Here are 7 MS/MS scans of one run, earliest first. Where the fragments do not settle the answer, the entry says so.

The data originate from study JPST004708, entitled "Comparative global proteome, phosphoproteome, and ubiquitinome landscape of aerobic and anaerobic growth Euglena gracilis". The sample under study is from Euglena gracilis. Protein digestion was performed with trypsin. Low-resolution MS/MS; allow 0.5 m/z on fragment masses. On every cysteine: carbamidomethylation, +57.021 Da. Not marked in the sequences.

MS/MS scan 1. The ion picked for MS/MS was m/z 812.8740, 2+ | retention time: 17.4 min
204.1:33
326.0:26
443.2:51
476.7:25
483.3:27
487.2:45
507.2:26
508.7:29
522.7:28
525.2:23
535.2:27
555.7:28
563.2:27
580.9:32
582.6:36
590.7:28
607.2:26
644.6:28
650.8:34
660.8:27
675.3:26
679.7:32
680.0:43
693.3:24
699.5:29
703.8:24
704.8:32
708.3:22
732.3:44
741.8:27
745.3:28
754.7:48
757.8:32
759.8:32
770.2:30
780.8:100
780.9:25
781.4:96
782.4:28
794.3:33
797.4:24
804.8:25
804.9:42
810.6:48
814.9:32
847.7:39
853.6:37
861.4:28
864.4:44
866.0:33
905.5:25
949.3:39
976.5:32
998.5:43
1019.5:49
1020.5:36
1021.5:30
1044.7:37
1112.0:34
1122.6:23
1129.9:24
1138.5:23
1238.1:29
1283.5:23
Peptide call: AFSHYSANLM[+15.9949]GPEGK (90%)
Elemental formula: C71H105N19O23S
Error: -1.0 ppm
Annotation: b4 (443.2) | y10 (1019.5) | y5 (487.2) | y10 isotope (1020.5) | y2 (204.1) | y8 (861.4) | b6-H2O (675.3) | b6 (693.3) | y13++ (703.8) | b10 (1138.5)

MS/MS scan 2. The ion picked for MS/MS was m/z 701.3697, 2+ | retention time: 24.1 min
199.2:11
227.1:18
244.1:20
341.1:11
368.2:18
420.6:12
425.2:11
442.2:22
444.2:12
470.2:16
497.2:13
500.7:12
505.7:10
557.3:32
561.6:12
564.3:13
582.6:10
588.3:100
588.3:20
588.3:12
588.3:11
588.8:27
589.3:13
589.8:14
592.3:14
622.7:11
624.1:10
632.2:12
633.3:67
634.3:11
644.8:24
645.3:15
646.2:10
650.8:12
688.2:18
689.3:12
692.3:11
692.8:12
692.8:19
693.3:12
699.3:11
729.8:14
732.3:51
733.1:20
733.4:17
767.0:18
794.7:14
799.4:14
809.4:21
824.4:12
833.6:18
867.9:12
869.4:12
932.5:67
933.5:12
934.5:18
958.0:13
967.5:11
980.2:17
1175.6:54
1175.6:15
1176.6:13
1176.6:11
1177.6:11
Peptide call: LLNESIVHEYGK (99%)
Elemental formula: C63H100N16O20
Error: -3.7 ppm
Annotation: y10++ (588.3) | y5 (633.3) | y8 (932.5) | y10 (1175.6) | y6 (732.3) | b5 (557.3) | y11++ (644.8) | a4 (442.2) | b2 (227.1) | b4 (470.2) | y8 isotope (933.5) | y5 isotope (634.3) | b3 (341.1) | a2 (199.2) | p-H2O++ (692.3)

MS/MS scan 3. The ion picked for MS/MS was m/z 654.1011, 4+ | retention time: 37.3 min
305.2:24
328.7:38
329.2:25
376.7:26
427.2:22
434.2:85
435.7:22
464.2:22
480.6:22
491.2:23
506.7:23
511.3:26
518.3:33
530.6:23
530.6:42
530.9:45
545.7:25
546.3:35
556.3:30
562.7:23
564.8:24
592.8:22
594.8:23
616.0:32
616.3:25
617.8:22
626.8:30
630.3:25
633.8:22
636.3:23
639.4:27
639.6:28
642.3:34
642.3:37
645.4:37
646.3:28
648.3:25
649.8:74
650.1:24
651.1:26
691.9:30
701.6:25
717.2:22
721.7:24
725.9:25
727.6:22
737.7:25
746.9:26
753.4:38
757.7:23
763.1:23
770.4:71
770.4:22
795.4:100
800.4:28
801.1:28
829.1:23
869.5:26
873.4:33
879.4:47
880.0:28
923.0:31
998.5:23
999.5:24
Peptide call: EIKNGRLAMTAM[+15.9949]LGLEVQSHITGK (50%) or EIKNGRLAM[+15.9949]TAMLGLEVQSHITGK (20%) or EIKNGRLAM[+15.9949]TAMLGLEVQSHLTGK (20%)
Annotation (best match): p-H2O++++ (649.8) | y7 (770.4) | y6 (642.3) | b16++ (873.4) | b17++ (923.0) | y10++ (556.3) | y18+++ (639.6) | y15++ (801.1) | y8 (869.5) | y3 (305.2) | y9 (998.5)

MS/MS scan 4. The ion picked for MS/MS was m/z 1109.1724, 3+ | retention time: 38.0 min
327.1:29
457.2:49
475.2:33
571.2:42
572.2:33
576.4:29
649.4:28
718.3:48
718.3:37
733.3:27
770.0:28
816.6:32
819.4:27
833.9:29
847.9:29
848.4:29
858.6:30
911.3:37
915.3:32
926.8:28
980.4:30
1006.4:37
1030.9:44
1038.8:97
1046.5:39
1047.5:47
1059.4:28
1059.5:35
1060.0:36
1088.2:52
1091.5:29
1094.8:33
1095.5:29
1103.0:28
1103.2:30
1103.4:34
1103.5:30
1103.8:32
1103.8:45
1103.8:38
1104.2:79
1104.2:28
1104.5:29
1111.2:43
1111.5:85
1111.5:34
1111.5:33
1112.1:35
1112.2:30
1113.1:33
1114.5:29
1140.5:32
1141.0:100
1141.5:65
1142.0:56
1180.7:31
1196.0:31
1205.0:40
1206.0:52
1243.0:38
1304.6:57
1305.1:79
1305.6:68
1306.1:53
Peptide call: VLDENFTVQYGTM[+15.9949]TTTHSYTGDQM[+15.9949]ILDGR (90%)
Elemental formula: C141H217N37O52S2
Error: +1.2 ppm
Annotation: y20++ (1141.0) | y27+++ (1038.8) | y23++ (1304.6) | b4 (457.2) | b6 (718.3) | y18++ (1030.9) | b5 (571.2) | y21++ (1205.0) | b9 (1046.5) | y19++ (1059.5) | y17++ (980.4) | y7 (848.4) | y10-NH3 (1104.5) | b19++ (1103.0) | b7 (819.4)

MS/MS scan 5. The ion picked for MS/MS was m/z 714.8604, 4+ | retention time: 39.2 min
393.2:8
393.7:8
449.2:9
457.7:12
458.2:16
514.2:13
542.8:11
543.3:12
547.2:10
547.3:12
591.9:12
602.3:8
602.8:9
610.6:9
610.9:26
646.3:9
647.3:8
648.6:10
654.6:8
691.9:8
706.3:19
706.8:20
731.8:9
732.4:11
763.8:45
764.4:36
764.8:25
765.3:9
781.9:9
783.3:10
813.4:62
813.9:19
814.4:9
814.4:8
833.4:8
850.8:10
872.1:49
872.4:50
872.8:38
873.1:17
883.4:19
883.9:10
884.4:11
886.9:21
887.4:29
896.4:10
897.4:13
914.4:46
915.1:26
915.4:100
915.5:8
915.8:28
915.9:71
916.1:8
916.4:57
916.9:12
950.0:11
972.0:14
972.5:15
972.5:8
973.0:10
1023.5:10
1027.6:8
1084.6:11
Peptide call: LEGEREVTLGFVDLM[+15.9949]RDAYVEKDR (90%)
Elemental formula: C123H198N34O42S
Error: +0.0 ppm
Annotation: y15++ (915.9) | b7 or y13++ (813.4) | y22+++ (872.4) | b8 (914.4) | y12++ (763.8) | y14++ (886.9) | y16++ (972.0) | b9++ (514.2) | b8-NH3 (897.4) | b8++ (457.7) | y4 (547.3) | b10++ or y13+++ (542.8) | b10 (1084.6) | b8-H2O (896.4) | y5 (646.3) | b9 (1027.6)

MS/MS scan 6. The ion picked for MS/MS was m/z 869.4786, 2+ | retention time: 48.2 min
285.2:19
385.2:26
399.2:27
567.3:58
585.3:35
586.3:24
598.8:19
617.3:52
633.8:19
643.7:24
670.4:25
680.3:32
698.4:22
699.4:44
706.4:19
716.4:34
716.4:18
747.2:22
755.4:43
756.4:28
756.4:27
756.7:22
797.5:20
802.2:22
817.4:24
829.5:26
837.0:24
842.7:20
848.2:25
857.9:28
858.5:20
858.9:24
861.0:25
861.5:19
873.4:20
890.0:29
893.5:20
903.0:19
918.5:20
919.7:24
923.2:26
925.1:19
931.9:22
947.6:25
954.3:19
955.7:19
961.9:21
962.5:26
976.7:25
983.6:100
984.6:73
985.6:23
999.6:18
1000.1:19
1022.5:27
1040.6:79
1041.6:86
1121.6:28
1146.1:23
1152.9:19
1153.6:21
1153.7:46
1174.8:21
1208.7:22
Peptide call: LEGLGDLGPGLVSGAINR (90%)
Elemental formula: C75H128N22O25
Error: +0.3 ppm
Annotation: y10 (983.6) | y11 (1040.6) | y10 isotope (984.6) | b6-H2O (567.3) | y6 (617.3) | y12 (1153.7) | y7-NH3 (699.4) | b8 (755.4) | b6 (585.3) | y7 (716.4) | b7-H2O (680.3) | b8 isotope (756.4) | b12 (1121.6) | b11 (1022.5) | y8 (829.5) | a4 or y3-NH3 (385.2) | a7 (670.4) | b7 (698.4) | b13 (1208.7)

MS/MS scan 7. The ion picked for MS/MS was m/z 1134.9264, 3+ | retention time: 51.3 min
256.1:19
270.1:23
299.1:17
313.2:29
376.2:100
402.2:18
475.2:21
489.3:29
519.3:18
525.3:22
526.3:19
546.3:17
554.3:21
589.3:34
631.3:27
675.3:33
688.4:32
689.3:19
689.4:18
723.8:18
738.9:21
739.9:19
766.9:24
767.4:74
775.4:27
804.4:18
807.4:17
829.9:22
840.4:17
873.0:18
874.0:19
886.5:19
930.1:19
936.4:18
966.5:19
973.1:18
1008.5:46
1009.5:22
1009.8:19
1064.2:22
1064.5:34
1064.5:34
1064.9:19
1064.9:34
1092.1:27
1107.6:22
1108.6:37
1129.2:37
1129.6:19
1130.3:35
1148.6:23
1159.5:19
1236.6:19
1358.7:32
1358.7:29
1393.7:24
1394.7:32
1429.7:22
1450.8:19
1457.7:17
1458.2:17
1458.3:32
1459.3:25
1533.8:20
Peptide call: VLYLGAASGTTVSHVSDIVGPTGIVYAVEFSHR (99%)
Elemental formula: C154H240N40O47
Error: -1.3 ppm
Annotation: b3 (376.2) | y14++ (767.4) | y8 (1008.5) | p-H2O+++ (1129.2) | a6 (589.3) | y31+++ (1064.5) | y5 (675.3) | b7 (688.4) | b4 (489.3) | y20++ or b23++ (1092.1) | b8 (775.4) | y27++ (1393.7) | b24++ (1148.6) | y8 isotope (1009.5) | b17++ (829.9) | y9 (1107.6) | y9++ (554.3) | b18++ (886.5) | y30+++ (1009.8) | b7 isotope (689.3) | a9 (804.4) | y16++ (873.0) | b19++ (936.4) | y4 or b5 (546.3) | y29++ (1458.2)